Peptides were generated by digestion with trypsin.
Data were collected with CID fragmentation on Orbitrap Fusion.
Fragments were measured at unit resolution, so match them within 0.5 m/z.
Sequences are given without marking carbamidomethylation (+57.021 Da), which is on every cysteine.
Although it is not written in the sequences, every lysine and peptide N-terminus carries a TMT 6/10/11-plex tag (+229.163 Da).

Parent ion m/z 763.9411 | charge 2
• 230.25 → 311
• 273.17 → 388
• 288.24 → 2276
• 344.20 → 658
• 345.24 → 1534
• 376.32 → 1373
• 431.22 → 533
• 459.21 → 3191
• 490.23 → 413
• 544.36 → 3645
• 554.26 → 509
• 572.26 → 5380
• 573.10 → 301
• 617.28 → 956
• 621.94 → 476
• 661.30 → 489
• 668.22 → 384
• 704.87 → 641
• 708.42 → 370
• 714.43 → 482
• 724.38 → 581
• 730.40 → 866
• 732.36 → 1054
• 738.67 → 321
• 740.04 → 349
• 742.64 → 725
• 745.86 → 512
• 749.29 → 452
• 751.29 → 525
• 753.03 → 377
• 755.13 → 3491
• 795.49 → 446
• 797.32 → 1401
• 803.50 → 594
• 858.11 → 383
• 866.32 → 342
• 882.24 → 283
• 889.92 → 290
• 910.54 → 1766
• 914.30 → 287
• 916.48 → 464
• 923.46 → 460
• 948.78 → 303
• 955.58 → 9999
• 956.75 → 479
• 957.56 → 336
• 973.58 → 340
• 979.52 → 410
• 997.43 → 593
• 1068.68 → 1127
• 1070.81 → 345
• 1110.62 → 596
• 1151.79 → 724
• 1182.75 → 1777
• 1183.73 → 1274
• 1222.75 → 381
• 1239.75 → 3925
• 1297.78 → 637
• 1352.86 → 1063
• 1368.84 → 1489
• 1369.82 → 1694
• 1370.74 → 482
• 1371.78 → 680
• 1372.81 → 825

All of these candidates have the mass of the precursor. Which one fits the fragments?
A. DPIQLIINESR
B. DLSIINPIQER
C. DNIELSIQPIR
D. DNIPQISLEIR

D fits best.

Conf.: almost certain
Fragment ions: y2 (288.24), y5 (617.28), y6 (730.40), y8 (955.58), y9 (1068.68), y10 (1182.75), b1 (345.24), b2 (459.21), b3 (572.26), b5 (797.32), b6 (910.54), b7 (997.43), b8 (1110.62), b9 (1239.75), b10 (1352.86), b3-H2O (554.26), b7-H2O (979.52), b9-NH3 (1222.75), a2 (431.22), a3 (544.36), precursor-H2O^2+ (755.13), b3 isotope (573.10), y8 isotope (956.75), y10 isotope (1183.73)